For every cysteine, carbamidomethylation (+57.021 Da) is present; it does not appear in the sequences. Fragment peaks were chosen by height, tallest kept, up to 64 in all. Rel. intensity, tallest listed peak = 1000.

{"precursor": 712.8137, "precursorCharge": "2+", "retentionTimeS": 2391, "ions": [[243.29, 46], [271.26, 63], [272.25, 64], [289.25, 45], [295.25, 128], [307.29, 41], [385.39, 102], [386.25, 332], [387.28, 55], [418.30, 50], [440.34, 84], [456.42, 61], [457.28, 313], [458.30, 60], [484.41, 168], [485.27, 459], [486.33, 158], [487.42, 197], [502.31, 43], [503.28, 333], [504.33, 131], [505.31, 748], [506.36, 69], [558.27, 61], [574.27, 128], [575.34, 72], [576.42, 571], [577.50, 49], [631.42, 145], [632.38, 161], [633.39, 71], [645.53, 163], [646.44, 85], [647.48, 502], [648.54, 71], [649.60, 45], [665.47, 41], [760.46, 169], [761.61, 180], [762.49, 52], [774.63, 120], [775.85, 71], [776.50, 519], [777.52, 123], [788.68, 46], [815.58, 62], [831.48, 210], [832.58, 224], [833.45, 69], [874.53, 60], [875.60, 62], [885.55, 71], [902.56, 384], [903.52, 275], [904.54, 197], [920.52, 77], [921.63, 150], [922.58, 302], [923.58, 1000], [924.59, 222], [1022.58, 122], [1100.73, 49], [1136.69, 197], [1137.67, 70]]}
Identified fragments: 307.29 y2 +CK, 505.31 y4 +PT, 576.42 y5 +A, 647.48 y6 +A, 776.50 y7 +E, 923.58 y8 +F, 1022.58 y9 +V, 1136.69 y10 +N, 502.31 b4, 920.52 b8, 487.42 y4-H2O, 271.26 b2-H2O, 272.25 b2-NH3, 385.39 b3-H2O, 386.25 b3-NH3, 484.41 b4-H2O, 485.27 b4-NH3, 631.42 b5-H2O, 632.38 b5-NH3, 760.46 b6-H2O, 831.48 b7-H2O, 902.56 b8-H2O, 1100.73 b10-H2O, 387.28 b3-NH3 iso1, 486.33 b4-NH3 iso1, 506.36 y4 iso1, 577.50 y5 iso1, 633.39 b5-NH3 iso1, 648.54 y6 iso1, 777.52 y7 iso1, 924.59 y8 iso1, 1137.67 y10 iso1
Top hit: QCNVFEAAPTCK
Assignment confidence: confident
Other contenders: none in contention
PTMs: only the fixed ones
Formula: C59H93N17O20S2
Calculated monoisotopic mass: 1423.6224 Da
Precursor error: -6.7 ppm
Explained intensity: 66%
Bonds covered: 8 of 11
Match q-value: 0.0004
Source protein: Period circadian protein (per, P07663)
Taxon: Drosophila melanogaster
Precursor neutral mass: 1423.613 Da
Order not shown by the fragments: Q1-C2, P9-T10, C11-K12

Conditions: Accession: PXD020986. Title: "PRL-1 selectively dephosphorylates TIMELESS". Biological source: Drosophila melanogaster. Experimental condition: strain: S2; material: cells, immunoprecipitated gel band. The peptides result from digestion with trypsin. The mass spectrometer used was LTQ Orbitrap Elite, with CID as the fragmentation method. MS2 resolution: low (0.5 m/z tolerance).